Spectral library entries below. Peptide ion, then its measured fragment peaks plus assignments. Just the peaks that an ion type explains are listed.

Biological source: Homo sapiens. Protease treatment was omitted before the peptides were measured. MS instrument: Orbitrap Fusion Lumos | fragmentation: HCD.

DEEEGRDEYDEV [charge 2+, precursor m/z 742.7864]
> Peak: 118.086, Intensity: 10.2 y1
> Peak: 136.076, Intensity: 16.7 immonium Y
> Peak: 217.082, Intensity: 53.9 a2
> Peak: 229.118, Intensity: 38.1 y2-H2O
> Peak: 245.077, Intensity: 77.2 b2
> Peak: 259.092, Intensity: 6.0 int(EE)
> Peak: 279.098, Intensity: 10.7 int(YD)
> Peak: 374.119, Intensity: 14.0 b3
> Peak: 408.140, Intensity: 5.4 int(DEY)
> Peak: 698.275, Intensity: 6.4 b6-H2O
> Peak: 716.285, Intensity: 10.3 b6
> Peak: 831.311, Intensity: 8.1 b7
> Peak: 932.358, Intensity: 8.1 a8
> Peak: 942.347, Intensity: 6.2 b8-H2O
> Peak: 960.354, Intensity: 46.7 b8
> Peak: 982.412, Intensity: 24.7 y8
> Peak: 1093.434, Intensity: 5.8 y9-H2O
> Peak: 1095.421, Intensity: 13.7 a9
> Peak: 1105.411, Intensity: 10.1 b9-H2O
> Peak: 1111.452, Intensity: 20.1 y9
> Peak: 1123.418, Intensity: 54.2 b9
> Peak: 1220.435, Intensity: 6.7 b10-H2O
> Peak: 1221.433, Intensity: 7.1 b10-H2O M+1
> Peak: 1222.486, Intensity: 7.6 y10-H2O
> Peak: 1238.445, Intensity: 100.0 b10
> Peak: 1240.497, Intensity: 19.8 y10
> Peak: 1339.493, Intensity: 5.8 a11
> Peak: 1367.488, Intensity: 32.2 b11
How sure: 99%